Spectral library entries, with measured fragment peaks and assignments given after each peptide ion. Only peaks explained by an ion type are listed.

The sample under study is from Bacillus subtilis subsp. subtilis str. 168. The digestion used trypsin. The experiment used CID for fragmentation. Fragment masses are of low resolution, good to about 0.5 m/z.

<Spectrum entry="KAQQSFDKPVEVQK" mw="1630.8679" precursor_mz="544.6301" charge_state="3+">
<mass>257.1 328.1 350.2 374.2 414.2 439.3 486.4 630.1 679.6 690.5 699.4 700.5 717.1 743.6 752.6 805.4 806.4 933.5</mass>
<rel>15.0 12.0 33.3 10.3 21.6 10.6 9.7 14.4 13.9 18.4 86.7 19.2 16.0 24.3 100.0 51.1 12.3 22.6</rel>
<annotation>"y2-H2O" "b3" "y6 2+" "y3" "y7 2+" "b4-NH3" "y4-NH3" "b11 2+" "b12 2+" "b6" "y6" "y6 iso1" "y12 2+" "b13 2+ or y13-H2O 2+" "y13 2+" "b7" "b7 iso1" "b8"</annotation>
</Spectrum>
Chance of being right: 0.99